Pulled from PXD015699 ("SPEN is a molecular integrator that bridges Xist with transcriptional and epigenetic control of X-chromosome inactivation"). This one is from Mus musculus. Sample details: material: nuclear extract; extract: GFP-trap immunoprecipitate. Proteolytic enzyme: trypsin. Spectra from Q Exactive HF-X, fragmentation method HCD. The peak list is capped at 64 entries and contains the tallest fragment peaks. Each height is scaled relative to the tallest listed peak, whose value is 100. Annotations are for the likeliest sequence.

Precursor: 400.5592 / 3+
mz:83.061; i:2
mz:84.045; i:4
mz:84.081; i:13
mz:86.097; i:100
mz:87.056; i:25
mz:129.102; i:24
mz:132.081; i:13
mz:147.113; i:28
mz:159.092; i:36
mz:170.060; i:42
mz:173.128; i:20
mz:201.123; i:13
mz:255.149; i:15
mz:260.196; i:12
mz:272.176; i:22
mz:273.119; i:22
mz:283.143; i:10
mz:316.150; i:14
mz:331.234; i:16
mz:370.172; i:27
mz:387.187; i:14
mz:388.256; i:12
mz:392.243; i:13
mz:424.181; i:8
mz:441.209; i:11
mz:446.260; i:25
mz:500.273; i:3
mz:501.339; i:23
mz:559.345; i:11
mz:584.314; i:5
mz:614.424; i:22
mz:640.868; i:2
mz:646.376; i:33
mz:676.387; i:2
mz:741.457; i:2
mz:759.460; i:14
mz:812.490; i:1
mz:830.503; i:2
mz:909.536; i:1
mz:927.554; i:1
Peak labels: 147.113 is y1 +K, 260.196 is y2 +L, 331.234 is y3 +A, 446.260 is y4 +D, 559.345 is y5 +L, 646.376 is y6 +S, 759.460 is y7 +L, 830.503 is y8 +A, 927.554 is y9 +P, 273.119 is b3 +ASN, 370.172 is b4 +P, 441.209 is b5 +A, 129.102 is y1-H2O, 741.457 is y7-H2O, 812.490 is y8-H2O, 909.536 is y9-H2O, 424.181 is b5-NH3, 173.128 is int(LS-CO), 201.123 is int(LS), 316.150 is int(SLD), 387.187 is int(SLDA), 84.081 is K-NH3 immonium, 86.097 is L/I immonium, 87.056 is N immonium
Assignment: ASNPALSLDALK (0.99)
PTMs: none; Formula: C52H90N14O18; Calculated monoisotopic mass: 1198.6558 Da; Mass error: +0.0 ppm; Bond coverage: 9 of 11; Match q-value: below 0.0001; Species: Mus musculus; Neutral mass: 1198.656 Da